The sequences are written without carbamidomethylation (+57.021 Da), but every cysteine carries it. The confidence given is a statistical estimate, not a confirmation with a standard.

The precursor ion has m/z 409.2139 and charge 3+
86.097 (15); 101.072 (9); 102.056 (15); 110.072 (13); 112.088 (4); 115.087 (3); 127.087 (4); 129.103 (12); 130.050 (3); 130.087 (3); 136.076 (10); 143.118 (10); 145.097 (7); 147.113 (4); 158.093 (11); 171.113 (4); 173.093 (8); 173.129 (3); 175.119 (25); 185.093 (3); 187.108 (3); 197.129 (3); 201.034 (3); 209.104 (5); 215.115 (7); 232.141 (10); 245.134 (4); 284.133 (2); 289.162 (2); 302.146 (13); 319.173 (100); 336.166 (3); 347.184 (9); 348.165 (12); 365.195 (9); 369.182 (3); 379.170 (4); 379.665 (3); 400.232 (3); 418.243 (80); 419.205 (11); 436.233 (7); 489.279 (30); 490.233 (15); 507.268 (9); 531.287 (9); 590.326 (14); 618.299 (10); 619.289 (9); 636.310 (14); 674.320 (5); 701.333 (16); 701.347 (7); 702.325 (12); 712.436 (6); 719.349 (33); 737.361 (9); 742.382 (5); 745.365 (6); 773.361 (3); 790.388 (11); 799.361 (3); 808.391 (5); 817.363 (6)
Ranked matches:
- QVHAAETAVSGR: 99%
PTMs: none | Cleavages seen: 9 of 11 | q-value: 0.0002 | Residues whose order the peaks leave open: Q1-H3
Fragment annotation: a1 (101.072); imm E (102.056); imm H (110.072); imm R-NH3 (112.088); int AV-CO (143.118); int TA-CO (145.097); y1-NH3 (158.093); int AV (171.113); int TA (173.093); y1 (175.119); int VS (187.108); int HA (209.104); y2-NH3 (215.115); y2 (232.141); b5-H2O^2 (245.134); y3-NH3 (302.146); y3 (319.173); b3-H2O (347.184); b3-NH3 (348.165); b3 (365.195); b7^2 (369.182); y4-H2O (400.232); y4 (418.243); b4-NH3 (419.205); b4 (436.233); y5 (489.279); b5 (507.268); y6 (590.326); b6-H2O (618.299); b6-NH3 (619.289); b6 (636.310); b7-H2O (719.349); b7 (737.361); b8-H2O (790.388); b8 (808.391)

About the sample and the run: The sample under study is from Enterobacter cloacae. Proteins were proteolysed with trypsin. The instrument used was Q Exactive Plus. Where isotope peaks gave a fragment's charge, it was converted to its singly charged m/z.